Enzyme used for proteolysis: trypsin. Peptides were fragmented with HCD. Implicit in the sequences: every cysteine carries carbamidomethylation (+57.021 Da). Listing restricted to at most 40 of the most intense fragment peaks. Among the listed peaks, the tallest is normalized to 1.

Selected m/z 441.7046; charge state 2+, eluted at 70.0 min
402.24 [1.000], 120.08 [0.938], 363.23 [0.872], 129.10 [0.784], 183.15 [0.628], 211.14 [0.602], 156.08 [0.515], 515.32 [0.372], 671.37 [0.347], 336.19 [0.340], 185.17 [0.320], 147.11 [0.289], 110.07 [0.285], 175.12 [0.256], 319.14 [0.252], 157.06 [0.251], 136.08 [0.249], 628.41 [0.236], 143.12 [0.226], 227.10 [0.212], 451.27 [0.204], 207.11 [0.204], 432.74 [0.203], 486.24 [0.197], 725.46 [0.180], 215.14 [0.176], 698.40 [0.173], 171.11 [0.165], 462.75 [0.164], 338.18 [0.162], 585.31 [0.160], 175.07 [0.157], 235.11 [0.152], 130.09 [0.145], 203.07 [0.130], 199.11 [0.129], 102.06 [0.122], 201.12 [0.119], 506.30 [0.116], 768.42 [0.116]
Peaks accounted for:
156.08 y1 +H
319.14 y2 +Y
203.07 b2 +SD
175.07 a2
110.07 immonium H
120.08 immonium F
136.08 immonium Y
Rank 1: SDFTLYH, 30%; alternatively something unlisted, 70%
Observed mass: 881.395 Da